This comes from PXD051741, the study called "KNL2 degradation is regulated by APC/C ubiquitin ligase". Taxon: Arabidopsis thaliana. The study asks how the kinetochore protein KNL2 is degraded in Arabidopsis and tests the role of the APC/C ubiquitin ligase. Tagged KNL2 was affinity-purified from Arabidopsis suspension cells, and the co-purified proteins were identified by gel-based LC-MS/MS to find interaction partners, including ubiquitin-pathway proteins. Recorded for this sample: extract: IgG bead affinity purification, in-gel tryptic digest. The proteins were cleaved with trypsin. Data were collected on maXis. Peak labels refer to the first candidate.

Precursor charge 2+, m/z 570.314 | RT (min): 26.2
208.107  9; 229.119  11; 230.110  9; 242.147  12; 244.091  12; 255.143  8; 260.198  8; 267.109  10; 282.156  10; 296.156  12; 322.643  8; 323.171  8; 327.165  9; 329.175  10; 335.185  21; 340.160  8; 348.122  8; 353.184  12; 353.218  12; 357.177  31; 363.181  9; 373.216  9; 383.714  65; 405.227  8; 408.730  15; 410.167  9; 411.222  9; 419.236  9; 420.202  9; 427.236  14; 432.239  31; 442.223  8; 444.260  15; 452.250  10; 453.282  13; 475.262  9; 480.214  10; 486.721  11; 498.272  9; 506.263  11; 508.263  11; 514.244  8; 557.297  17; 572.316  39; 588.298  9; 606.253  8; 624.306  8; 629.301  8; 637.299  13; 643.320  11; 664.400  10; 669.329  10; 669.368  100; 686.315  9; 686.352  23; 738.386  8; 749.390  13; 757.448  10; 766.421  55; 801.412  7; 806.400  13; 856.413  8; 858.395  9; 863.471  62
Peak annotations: 373.216 (y3) | 444.260 (y4) | 572.316 (y5) | 669.368 (y6) | 335.185 (y6^2) | 766.421 (y7) | 383.714 (y7^2) | 863.471 (y8) | 432.239 (y8^2) | 427.236 (y4-NH3) | 749.390 (b7-H2O) | 323.171 (internal-PPQ)
Call: YLPPPQAPTR
How sure: 99%
Modifications: none | Chemical formula: C53H82N14O14 | Matched intensity: 44%